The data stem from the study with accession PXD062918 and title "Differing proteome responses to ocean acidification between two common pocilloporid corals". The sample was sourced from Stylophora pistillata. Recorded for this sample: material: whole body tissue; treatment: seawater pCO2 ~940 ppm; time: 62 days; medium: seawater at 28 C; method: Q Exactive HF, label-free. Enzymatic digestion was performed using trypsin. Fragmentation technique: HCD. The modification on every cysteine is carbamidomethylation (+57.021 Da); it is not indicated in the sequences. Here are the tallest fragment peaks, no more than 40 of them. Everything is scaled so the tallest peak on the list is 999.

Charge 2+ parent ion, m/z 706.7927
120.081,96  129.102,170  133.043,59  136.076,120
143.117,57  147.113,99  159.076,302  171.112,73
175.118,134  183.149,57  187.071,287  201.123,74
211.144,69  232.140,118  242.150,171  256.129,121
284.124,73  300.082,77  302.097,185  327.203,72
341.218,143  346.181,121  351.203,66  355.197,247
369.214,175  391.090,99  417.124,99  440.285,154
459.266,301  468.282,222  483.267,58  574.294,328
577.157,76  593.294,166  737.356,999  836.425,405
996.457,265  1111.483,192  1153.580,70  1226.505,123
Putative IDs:
* DADDCVYDLNGR [99%]
Chemical formula: C56H85N17O24S
Mass error: +2.4 ppm
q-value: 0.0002
Organism: Stylophora pistillata
Stretches of unproven order: D1-A2
Annotated peaks: 133.043 Imm-C(cam), 136.076 Imm-Y, 159.076 a2, 175.118 y1, 187.071 b2, 232.140 y2, 302.097 b3, 346.181 y3, 391.090 int DDC, 417.124 b4, 459.266 y4, 574.294 y5, 577.157 b5, 737.356 y6, 836.425 y7, 996.457 y8, 1111.483 y9, 1226.505 y10